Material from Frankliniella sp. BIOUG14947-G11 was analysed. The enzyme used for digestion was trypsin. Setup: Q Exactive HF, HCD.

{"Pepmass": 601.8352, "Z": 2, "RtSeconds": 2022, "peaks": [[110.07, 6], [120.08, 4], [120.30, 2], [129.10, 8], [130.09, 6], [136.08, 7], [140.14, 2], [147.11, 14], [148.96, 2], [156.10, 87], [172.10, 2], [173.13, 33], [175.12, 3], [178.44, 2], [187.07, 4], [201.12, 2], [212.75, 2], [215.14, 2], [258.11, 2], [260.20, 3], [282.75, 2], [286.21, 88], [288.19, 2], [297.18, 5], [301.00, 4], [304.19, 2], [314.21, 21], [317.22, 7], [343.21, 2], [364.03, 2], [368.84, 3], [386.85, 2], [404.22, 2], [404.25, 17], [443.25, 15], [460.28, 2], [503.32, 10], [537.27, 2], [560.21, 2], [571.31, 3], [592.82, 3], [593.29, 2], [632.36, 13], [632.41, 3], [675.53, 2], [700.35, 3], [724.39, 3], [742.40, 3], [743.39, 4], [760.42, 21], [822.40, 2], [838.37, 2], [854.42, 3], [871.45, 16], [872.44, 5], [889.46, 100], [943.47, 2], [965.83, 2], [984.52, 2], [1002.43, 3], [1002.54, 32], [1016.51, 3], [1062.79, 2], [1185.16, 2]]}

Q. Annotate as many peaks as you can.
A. y8 at 889.46 | a2 at 286.21 | a1 at 173.13 | y9 at 1002.54 | b2 at 314.21 | y7 at 760.42 | y4 at 404.25 | y8-H2O at 871.45 | b3 at 443.25 | y1 at 147.11 | y6 at 632.36 | y5 at 503.32 | y1-H2O at 129.10 | y3 at 317.22 | y1-NH3 at 130.09 | y8-NH3 at 872.44 | b2-NH3 at 297.18 | y7-NH3 at 743.39 | precursor-H2O^2 at 592.82 | y7-H2O at 742.40 | y2 at 260.20 | b4 at 571.31 | b5 at 700.35 | b8 at 943.47 | internal-EQ at 258.11

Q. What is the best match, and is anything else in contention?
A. K[Lactyl]LEQEVSGLK (prob. 90%)

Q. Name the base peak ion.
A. Ion: y8. m/z: 889.46. Corresponds to the last 8 residues (EQEVSGLK), charge 1+.

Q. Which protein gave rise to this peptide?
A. Myosin heavy chain, muscle isoform X5 (LOC113201709, A0A9C6XQK9, Frankliniella occidentalis), residues 948 to 957 (not unique: other genes encoding it, 1).